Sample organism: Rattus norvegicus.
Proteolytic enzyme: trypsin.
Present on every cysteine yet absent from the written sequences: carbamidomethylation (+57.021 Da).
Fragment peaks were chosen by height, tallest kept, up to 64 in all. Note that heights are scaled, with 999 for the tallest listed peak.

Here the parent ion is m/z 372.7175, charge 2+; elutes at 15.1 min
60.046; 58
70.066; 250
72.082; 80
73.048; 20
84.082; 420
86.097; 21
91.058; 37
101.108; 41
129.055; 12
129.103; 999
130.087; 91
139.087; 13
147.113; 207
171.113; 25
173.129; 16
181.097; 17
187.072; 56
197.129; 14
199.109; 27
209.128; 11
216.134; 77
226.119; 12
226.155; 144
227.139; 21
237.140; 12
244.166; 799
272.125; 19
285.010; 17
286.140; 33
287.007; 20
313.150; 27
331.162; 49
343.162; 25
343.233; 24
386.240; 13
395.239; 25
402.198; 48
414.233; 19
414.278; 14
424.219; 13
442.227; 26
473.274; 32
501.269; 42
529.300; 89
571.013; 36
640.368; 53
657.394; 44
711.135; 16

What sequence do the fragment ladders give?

The precursor's neutral mass is 743.420 Da, given m/z 372.7175 and charge 2+.

y-ion ladder, read starting at the C-terminus, from H2O plus a proton (19.018):
y1 147.113: +128.095 = K
y2 244.166: +97.053 = P
y3 343.233: +99.067 = V
y 529.300: +186.067 = a gap that fits W, or A + D, or E + G (order open)
y 657.394: +128.094 = K
Gap between the last y ion and the whole peptide (MH+): 87.03 = S

b ladder, read from the N-terminal end, beginning with a proton (1.007):
b2 216.134: +215.127 = a gap that fits K + S (order open)
b3 331.162: +115.028 = D
b4 402.198: +71.036 = A
b5 501.269: +99.071 = V
MH+ less water exceeds the last b ion by 225.15, corresponding to a gap that fits K + P (order open)

Assigned peptide SKDAVPK, theoretical mass 743.418 Da.

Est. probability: 0.99
Annotated peaks: 129.103 y(1)-H2O | 244.166 y(2) | 84.082 imm. K-NH3 | 70.066 imm. P | 147.113 y(1) | 226.155 y(2)-H2O | 130.087 y(1)-NH3 | 529.300 y(5) | 72.082 imm. V | 216.134 b(2) | 60.046 a(1) | 187.072 int. DA | 640.368 y(6)-NH3 | 331.162 b(3) | 402.198 b(4) | 657.394 y(6) | 501.269 b(5) | 101.108 imm. K | 286.140 int. DAV | 473.274 a(5) | 199.109 b(2)-NH3 | 313.150 b(3)-H2O | 171.113 int. AV | 343.233 y(3) | 227.139 y(2)-NH3 | 414.233 int. KDAV | 197.129 int. VP